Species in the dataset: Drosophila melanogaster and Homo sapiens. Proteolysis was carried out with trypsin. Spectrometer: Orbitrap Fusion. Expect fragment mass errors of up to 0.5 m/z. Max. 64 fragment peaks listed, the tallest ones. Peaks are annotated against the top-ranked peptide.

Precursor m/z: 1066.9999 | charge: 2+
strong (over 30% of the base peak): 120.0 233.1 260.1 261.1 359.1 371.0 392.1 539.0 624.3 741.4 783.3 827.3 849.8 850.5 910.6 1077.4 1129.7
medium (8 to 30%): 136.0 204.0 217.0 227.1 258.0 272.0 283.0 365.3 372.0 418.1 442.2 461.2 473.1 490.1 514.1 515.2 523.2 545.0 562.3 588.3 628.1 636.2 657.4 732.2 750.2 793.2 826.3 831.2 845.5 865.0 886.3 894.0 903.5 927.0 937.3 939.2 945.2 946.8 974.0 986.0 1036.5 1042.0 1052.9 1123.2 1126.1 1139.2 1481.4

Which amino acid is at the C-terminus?
K, that is, lysine.

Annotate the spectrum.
{"immonium F": 120.0, "a2": 233.1, "y2": 260.1, "b2": 261.1, "y3": 359.1, "y4": 490.1, "b4": 523.2, "y9++": 539.0, "y6": 732.2, "y12++": 741.4, "y9": 1077.4, "y12": 1481.4}

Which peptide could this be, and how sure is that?
IFFDEPC(cam)FDTELEMVLK
Certainty: 99%

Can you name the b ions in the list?
b2 and b4.

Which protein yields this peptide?
Rho GTPase activating protein at 16F, isoform E (RhoGAP16F, X2JCF3, Drosophila melanogaster), residues 282 to 298.

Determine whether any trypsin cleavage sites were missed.
Missed sites: 0.

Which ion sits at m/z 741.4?
m/z 741.4: y12++, the last 12 residues (PCFDTELEMVLK), charge 2+.